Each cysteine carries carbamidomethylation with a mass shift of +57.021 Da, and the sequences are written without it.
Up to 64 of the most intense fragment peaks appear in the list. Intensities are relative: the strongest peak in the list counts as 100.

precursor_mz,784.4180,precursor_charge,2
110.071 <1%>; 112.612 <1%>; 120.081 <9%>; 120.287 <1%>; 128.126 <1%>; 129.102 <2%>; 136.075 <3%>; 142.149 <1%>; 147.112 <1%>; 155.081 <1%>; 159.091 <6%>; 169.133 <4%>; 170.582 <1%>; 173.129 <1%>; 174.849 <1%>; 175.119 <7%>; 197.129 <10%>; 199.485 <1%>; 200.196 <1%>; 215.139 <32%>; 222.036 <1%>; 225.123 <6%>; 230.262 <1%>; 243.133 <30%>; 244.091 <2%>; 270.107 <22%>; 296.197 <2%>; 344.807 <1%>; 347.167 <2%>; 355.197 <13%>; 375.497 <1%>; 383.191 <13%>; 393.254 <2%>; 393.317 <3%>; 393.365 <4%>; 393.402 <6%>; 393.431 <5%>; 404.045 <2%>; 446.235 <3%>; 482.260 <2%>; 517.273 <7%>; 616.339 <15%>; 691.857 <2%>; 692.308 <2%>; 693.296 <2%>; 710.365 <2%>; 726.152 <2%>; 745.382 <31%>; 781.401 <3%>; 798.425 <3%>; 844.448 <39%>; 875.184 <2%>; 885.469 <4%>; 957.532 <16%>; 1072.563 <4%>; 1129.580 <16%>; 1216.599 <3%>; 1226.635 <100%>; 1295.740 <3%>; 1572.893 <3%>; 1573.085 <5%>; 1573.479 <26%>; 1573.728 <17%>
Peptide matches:
1. ELVPGDIVEVAVGDR - 99%
Chemical formula: C68H114N18O24; Precursor error: -2.5 ppm; Matched intensity: 70%; Backbone bonds with an ion: 12 of 14; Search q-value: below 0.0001; From protein: Calcium-transporting ATPase (SMA1, Q27779); Residues: 145-159; Observed mass: 1566.821 Da
Peak assignments:
110.071 <1%> "none"; 112.612 <1%> "none"; 120.081 <9%> "none"; 120.287 <1%> "none"; 128.126 <1%> "none"; 129.102 <2%> "none"; 136.075 <3%> "none"; 142.149 <1%> "none"; 147.112 <1%> "none"; 155.081 <1%> "internal PG"; 159.091 <6%> "none"; 169.133 <4%> "internal VP-28"; 170.582 <1%> "none"; 173.129 <1%> "none"; 174.849 <1%> "none"; 175.119 <7%> "y1"; 197.129 <10%> "internal VP"; 199.485 <1%> "none"; 200.196 <1%> "none"; 215.139 <32%> "a2"; 222.036 <1%> "none"; 225.123 <6%> "b2-18"; 230.262 <1%> "none"; 243.133 <30%> "b2"; 244.091 <2%> "none"; 270.107 <22%> "internal PGD"; 296.197 <2%> "none"; 344.807 <1%> "none"; 347.167 <2%> "y3"; 355.197 <13%> "none"; 375.497 <1%> "none"; 383.191 <13%> "internal PGDI"; 393.254 <2%> "none"; 393.317 <3%> "none"; 393.365 <4%> "none"; 393.402 <6%> "none"; 393.431 <5%> "none"; 404.045 <2%> "none"; 446.235 <3%> "y4"; 482.260 <2%> "internal PGDIV"; 517.273 <7%> "y5"; 616.339 <15%> "y6"; 691.857 <2%> "none"; 692.308 <2%> "none"; 693.296 <2%> "none"; 710.365 <2%> "none"; 726.152 <2%> "none"; 745.382 <31%> "y7"; 781.401 <3%> "none"; 798.425 <3%> "none"; 844.448 <39%> "y8"; 875.184 <2%> "none"; 885.469 <4%> "none"; 957.532 <16%> "y9"; 1072.563 <4%> "y10"; 1129.580 <16%> "y11"; 1216.599 <3%> "none"; 1226.635 <100%> "y12"; 1295.740 <3%> "none"; 1572.893 <3%> "none"; 1573.085 <5%> "none"; 1573.479 <26%> "none"; 1573.728 <17%> "none"

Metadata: The material is from Schistosoma mansoni. Sample conditions: material: esophageal fragment of adult worm; time: adult, 45 days after mouse infection. Digestion enzyme: trypsin. The experiment used Q Exactive HF as its mass spectrometer.